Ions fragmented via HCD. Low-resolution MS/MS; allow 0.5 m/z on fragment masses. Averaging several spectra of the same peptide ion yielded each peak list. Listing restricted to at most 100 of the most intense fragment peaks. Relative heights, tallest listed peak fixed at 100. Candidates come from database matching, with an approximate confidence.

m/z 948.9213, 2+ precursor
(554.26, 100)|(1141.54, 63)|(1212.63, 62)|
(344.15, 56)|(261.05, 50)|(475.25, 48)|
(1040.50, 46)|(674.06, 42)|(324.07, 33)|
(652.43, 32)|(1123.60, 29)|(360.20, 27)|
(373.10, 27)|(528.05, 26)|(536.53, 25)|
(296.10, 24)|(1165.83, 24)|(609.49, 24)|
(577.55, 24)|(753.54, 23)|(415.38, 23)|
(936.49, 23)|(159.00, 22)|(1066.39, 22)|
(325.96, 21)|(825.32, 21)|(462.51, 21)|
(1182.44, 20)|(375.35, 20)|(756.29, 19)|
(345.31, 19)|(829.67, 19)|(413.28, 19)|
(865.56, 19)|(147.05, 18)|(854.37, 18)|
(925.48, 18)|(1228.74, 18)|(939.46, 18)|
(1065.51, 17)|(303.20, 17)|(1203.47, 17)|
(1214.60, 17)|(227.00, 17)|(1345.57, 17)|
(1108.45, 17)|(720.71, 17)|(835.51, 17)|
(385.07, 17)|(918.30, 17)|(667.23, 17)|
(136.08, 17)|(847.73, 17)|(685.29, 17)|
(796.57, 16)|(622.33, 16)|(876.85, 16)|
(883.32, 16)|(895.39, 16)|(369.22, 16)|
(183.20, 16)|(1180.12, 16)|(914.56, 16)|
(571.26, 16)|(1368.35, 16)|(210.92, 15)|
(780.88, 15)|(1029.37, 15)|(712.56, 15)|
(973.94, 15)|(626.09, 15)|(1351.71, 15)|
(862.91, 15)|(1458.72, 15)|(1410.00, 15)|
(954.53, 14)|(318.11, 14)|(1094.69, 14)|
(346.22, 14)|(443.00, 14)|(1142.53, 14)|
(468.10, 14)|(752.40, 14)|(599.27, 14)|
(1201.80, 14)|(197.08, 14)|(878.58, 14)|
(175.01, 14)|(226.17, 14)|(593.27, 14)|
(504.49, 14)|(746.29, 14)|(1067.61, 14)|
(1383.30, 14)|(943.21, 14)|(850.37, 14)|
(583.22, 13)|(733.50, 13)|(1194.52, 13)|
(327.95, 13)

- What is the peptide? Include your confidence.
  Q[Gln->pyro-Glu]VIDDMATDATMFDVNK
Estimated confidence: very strong, 99%
Could also be: none in contention

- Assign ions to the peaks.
  b5: 554.26
y10: 1141.54
y11: 1212.63
y2: 261.05
y4: 475.25
y9: 1040.50
b3: 324.07
y3: 360.20
b7: 756.29
y1: 147.05
y7: 854.37
y8: 925.48
b6-H2O: 667.23
b6: 685.29
y5: 622.33
a2: 183.20
y10++: 571.26
y13: 1458.72
y10 iso1: 1142.53
y11-H2O: 1194.52

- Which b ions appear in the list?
  b3, b5, b6 and b7.